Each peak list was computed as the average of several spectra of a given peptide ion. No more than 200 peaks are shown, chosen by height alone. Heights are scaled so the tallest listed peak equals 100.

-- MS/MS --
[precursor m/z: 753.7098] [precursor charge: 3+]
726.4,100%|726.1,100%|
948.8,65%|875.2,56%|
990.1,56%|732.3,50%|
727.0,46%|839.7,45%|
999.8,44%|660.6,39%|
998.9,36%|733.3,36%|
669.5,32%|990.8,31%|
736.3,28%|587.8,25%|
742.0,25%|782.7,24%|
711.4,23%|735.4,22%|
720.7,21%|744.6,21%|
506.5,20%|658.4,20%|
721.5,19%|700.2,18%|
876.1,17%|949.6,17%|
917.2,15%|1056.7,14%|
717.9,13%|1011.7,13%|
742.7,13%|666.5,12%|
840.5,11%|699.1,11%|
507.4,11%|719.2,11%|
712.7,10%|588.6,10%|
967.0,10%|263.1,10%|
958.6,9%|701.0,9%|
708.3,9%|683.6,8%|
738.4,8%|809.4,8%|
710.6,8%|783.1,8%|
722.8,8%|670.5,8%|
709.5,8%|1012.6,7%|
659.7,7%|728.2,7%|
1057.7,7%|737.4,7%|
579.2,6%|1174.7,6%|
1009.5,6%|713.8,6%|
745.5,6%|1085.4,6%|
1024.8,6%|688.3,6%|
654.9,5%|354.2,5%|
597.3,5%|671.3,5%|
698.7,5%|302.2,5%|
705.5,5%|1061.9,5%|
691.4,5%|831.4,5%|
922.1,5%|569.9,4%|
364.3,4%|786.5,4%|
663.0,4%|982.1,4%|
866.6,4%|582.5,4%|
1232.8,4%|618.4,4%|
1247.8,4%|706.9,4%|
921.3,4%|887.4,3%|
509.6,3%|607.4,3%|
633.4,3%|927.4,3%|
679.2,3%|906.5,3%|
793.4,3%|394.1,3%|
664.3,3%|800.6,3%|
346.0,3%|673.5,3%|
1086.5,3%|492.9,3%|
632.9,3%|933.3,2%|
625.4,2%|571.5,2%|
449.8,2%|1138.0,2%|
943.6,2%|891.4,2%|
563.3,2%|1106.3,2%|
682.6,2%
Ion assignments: 263.1 = b2 | 506.5 = y9^2 | 587.8 = y10^2 | 658.4 = y6 | 666.5 = y17^3 | 669.5 = y11^2 | 726.4 = y12^2 | 782.7 = y13^2 | 786.5 = y7 | 809.4 = b7 | 839.7 = y14^2 | 875.2 = y15^2 | 948.8 = y16^2 | 998.9 = y17^2 | 1011.7 = y9 | 1012.6 = y9+i | 1056.7 = y18^2 | 1085.4 = b9 | 1086.5 = b9+i | 1174.7 = y10
Best hit: M[+15.9949]DTM[+15.9949]ANILYYPQKPLATTR
How sure: 0.99
Mods: oxidation on M1 and oxidation on M4
Bond coverage: 12 of 18
Residues whose order the peaks leave open: P11-Q12, P14-R19

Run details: This one is from Schizosaccharomyces pombe. The spectra were recorded with CID fragmentation. The fragment scans are low resolution (about ±0.5 m/z).